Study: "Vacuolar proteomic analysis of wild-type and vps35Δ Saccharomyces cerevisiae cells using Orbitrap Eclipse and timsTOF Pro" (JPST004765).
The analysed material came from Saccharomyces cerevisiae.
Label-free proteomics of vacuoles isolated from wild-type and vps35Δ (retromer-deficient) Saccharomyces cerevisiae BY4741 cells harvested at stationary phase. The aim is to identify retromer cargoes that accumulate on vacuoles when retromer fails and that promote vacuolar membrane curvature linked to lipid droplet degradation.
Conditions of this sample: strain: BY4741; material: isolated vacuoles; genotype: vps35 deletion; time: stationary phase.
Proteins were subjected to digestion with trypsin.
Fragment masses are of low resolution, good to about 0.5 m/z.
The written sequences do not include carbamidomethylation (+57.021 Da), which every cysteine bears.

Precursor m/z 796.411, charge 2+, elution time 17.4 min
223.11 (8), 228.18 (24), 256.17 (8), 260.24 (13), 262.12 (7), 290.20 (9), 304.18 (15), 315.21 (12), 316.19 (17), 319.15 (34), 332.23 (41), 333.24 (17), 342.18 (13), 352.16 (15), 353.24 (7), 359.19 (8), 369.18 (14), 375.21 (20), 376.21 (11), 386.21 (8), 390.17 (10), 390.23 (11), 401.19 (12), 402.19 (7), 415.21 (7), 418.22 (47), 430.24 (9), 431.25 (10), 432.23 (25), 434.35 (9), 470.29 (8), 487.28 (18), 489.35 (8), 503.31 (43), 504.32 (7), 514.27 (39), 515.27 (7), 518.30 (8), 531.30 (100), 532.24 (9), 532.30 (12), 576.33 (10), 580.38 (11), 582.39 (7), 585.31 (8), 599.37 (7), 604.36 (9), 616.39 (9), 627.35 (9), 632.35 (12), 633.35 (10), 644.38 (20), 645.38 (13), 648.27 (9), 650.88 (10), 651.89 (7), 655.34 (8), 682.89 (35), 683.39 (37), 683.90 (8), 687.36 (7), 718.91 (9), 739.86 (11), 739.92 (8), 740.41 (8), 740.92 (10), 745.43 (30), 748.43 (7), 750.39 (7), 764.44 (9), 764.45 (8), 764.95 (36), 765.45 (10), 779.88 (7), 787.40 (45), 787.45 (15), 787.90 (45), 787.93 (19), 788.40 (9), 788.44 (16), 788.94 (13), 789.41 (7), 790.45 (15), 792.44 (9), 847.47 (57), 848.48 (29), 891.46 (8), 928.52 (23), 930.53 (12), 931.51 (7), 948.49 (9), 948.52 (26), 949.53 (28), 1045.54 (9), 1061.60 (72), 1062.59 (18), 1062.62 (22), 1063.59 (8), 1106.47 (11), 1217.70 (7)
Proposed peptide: INM(ox)GVITGDMLVNAK - 99%
Modifications: oxidation on M3; Elemental formula: C67H118N18O22S2; Theoretical neutral mass: 1590.8109 Da; Bond coverage: 10 of 14; Protein: ATP-dependent permease PDR12 (PDR12, Q02785); Stretches of unproven order: D9-L11, N13-K15
Matched peaks:
332.23	y3
431.25	y4
790.45	y7
847.47	y8
948.52	y9
1061.60	y10
1217.70	y12
682.89	y13 2+
739.86	y14 2+
228.18	b2
375.21	b3
432.23	b4
531.30	b5
644.38	b6
745.43	b7
315.21	y3-NH3
930.53	y9-H2O
415.21	b4-NH3
514.27	b5-NH3
627.35	b6-NH3
503.31	a5
616.39	a6
787.90	prec-H2O 2+
515.27	b5-NH3 M+1
532.24	b5 M+1
848.48	y8 M+1
1062.59	y10 M+1